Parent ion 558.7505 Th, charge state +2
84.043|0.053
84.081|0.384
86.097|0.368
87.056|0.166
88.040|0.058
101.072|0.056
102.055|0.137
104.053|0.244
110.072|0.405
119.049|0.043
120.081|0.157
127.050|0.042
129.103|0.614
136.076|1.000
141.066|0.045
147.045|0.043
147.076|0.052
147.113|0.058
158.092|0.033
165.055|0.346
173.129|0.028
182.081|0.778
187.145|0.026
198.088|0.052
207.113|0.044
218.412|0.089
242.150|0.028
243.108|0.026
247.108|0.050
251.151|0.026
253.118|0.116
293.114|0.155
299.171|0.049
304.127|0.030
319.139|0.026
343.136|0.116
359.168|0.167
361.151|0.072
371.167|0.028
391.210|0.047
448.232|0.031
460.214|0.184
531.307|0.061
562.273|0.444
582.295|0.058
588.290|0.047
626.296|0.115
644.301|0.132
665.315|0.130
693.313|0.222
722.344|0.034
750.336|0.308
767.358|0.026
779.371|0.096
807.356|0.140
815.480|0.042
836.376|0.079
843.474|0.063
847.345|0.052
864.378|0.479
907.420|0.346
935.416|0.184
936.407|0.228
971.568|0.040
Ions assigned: 182.081 is y1; 253.118 is y2; 391.210 is b3; 448.232 is b4; 562.273 is b5; 693.313 is b6; 750.336 is b7; 864.378 is b8; 935.416 is b9; 847.345 is b8-NH3; 665.315 is a6; 722.344 is a7; 907.420 is a9; 243.108 is GNA internal; 87.056 is imm. N; 104.053 is imm. M; 136.076 is imm. Y
Peptide matches:
1) RAYGNMGNAY - near certain, 99%
Elemental formula: C47H69N15O15S; Precursor error: +4.1 ppm; Backbone bonds with an ion: 7 of 9; From protein: Tetratricopeptide repeat protein 28 (TTC28, Q96AY4); Location: 515-524; Taxon: Homo sapiens; Observed mass: 1115.486 Da

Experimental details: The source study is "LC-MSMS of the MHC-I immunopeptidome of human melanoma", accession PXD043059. Sample species: Homo sapiens. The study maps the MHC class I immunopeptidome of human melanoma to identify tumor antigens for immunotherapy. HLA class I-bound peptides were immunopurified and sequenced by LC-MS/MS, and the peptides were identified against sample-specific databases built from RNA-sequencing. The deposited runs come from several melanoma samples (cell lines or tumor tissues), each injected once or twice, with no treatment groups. Experimental condition: extract: MHC class I immunoprecipitated peptides. Which protease was used? None; the peptides were measured undigested. Instrument used: orbitrap.